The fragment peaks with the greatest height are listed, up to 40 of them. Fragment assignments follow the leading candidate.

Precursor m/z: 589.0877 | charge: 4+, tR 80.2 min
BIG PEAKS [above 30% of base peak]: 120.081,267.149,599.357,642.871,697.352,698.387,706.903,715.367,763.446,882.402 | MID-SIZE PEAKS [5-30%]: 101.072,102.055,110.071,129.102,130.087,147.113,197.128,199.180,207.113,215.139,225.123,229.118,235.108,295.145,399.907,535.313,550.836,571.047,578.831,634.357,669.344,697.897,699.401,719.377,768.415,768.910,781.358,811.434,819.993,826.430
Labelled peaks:
- 101.072: Q immonium
- 102.055: a1
- 129.102: y1-H2O
- 130.087: y1-NH3
- 147.113: y1
- 215.139: a2
- 225.123: b2-H2O
- 399.907: y11+++
- 550.836: y10++
- 599.357: y11++
- 634.357: y12-NH3++
- 642.871: y12++
- 697.352: b7-H2O
- 697.897: y13-H2O++
- 698.387: y13-NH3++
- 706.903: y13++
- 715.367: b7
- 763.446: y14++
- 811.434: b8-NH3
- 819.993: y15++
Candidate: ELTGSNLLLQSPGVLTAARERK, 0.90
Chemical formula: C101H177N31O33
Share of listed intensity explained: 62%
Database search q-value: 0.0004
Source protein: Protein EVI2A (Evi2a, P20934)
Neutral mass: 2352.322 Da
Stretches of unproven order: E1-L7, G13-R21

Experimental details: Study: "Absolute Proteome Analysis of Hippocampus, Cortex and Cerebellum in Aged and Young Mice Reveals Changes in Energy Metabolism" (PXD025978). Taxon: Mus musculus. Experimental condition: strain: C57BL/10J; extract: SDS lysate, MED FASP LysC and trypsin digest. The proteins were cleaved with trypsin. Tandem mass spectra were obtained on Q Exactive HF by means of HCD fragmentation.